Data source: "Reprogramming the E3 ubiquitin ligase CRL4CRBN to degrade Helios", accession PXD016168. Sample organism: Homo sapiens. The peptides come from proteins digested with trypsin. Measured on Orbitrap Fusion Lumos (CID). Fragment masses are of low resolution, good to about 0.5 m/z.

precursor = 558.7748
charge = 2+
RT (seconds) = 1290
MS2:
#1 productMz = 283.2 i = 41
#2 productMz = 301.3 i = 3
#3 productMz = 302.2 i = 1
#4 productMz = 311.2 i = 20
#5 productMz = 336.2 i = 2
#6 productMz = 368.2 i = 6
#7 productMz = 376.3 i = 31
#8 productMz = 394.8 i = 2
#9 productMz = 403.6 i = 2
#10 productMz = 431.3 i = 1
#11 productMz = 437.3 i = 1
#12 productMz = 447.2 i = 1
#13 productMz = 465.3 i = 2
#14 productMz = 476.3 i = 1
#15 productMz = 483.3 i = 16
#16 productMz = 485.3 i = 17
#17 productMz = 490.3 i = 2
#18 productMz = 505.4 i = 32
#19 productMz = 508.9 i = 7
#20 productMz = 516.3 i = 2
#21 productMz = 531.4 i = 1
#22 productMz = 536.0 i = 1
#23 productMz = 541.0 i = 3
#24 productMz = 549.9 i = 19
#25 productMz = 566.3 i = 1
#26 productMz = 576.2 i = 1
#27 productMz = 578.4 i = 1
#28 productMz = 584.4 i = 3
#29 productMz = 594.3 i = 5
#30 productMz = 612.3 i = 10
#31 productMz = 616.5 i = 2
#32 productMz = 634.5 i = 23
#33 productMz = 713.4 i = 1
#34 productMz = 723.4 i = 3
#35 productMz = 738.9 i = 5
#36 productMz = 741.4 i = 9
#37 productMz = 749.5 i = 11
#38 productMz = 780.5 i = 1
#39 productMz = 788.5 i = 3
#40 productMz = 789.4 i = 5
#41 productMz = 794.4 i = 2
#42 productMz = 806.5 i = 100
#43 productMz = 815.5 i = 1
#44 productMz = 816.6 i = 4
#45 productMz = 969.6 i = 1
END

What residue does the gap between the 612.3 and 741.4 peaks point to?
The residue mass of glutamate (E) is 129.0, which matches the gap of 129.1.

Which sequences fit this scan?
FYGDEEK(+229.16) - very strong, 99%

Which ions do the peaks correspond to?
283.2 a2; 311.2 b2; 368.2 b3; 376.3 y1; 465.3 b4-H2O; 483.3 b4; 485.3 y6++; 505.4 y2; 549.9 prec-H2O++; 584.4 a5; 594.3 b5-H2O; 612.3 b5; 634.5 y3; 723.4 b6-H2O; 741.4 b6; 749.5 y4; 788.5 y5-H2O; 789.4 y5-NH3; 806.5 y5

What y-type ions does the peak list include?
y1, y2, y3, y4, y5 and y6.